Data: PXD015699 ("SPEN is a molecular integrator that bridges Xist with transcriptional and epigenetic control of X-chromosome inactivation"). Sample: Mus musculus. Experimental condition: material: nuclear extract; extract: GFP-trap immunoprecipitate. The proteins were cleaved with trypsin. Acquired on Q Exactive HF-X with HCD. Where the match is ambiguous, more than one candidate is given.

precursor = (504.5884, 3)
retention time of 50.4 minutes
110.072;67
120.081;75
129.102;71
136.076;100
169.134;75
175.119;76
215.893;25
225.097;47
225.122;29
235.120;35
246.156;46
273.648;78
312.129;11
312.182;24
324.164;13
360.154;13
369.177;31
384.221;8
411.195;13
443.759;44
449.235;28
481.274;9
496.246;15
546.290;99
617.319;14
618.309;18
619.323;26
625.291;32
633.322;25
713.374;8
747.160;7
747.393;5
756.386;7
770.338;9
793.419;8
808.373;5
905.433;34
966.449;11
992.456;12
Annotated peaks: 110.072: imm H, 120.081: imm F, 169.134: a2, 175.119: y1, 225.097: int SH, 225.122: y3^2+, 235.120: int PH, 273.648: y4^2+, 312.129: int SHS, 312.182: y2, 324.164: int VSH, 360.154: int PFD, 411.195: int VSHS, 449.235: y3, 546.290: y4, 808.373: y6, 905.433: y7, 992.456: y8
Call: PVVSHSPFDPHHR
Confidence: 0.99
Mods: none; Mass error: +0.3 ppm; Intensity explained: 59%; Backbone bonds with an ion: 7 of 12; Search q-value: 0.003; Protein match: Nuclear receptor corepressor 1 (Ncor1, Q5RIM6); Location: 1548-1560; Taxon: Mus musculus; Specificity: one end was not made by the enzyme; Residues whose order the peaks leave open: P1-H5, F8-D9